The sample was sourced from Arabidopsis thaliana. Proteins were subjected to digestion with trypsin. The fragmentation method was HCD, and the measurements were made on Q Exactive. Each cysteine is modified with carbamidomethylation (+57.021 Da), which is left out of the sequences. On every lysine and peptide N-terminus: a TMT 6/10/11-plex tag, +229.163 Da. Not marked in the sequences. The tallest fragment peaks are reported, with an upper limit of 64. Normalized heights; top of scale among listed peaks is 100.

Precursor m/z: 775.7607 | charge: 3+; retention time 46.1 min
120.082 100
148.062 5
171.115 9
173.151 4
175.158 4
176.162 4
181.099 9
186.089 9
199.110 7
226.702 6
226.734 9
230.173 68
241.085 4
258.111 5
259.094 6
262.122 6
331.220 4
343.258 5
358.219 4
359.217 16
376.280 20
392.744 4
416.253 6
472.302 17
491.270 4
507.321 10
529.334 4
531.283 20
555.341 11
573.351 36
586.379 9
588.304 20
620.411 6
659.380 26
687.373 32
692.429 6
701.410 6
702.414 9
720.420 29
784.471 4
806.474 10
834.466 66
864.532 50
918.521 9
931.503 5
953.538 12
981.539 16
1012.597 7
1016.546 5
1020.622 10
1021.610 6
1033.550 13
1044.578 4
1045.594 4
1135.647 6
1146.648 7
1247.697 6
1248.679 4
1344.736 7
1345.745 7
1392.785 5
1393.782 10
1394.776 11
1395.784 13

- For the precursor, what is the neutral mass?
  Subtract 1.00728 from the m/z and multiply the result by 3: 2324.260 Da.

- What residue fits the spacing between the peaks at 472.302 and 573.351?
  Measured gap 101.049 versus residue mass 101.048: a match to threonine (T).

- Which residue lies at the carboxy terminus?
  Glutamate, symbol E.

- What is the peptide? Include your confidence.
  * EITFNFPTIDKLDGQE - confident

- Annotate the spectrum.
  120.082  imm(F)
148.062  y1+
171.115  internal PT-CO
181.099  internal PT-H2O
186.089  internal GQ
199.110  internal PT
230.173  tag ion
258.111  y2-H2O+
259.094  y2-NH3+
262.122  internal FN
331.220  a1+
359.217  b1+
472.302  b2+
555.341  b3-H2O+
573.351  b3+
586.379  internal IDK
692.429  a4+
701.410  internal DKLD
702.414  b4-H2O+
720.420  b4+
806.474  a5+
834.466  b5+
918.521  y6+
953.538  a6+
981.539  b6+
1033.550  y7+
1344.736  y10+
1345.745  y10+ iso1

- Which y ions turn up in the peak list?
  y1, y6, y7 and y10.

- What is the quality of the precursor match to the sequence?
  Theoretical m/z 775.7508; mass error +12.8 ppm.

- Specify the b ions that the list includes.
  b1, b2, b3, b4, b5 and b6.

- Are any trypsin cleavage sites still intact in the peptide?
  Total missed: 1 (after K11).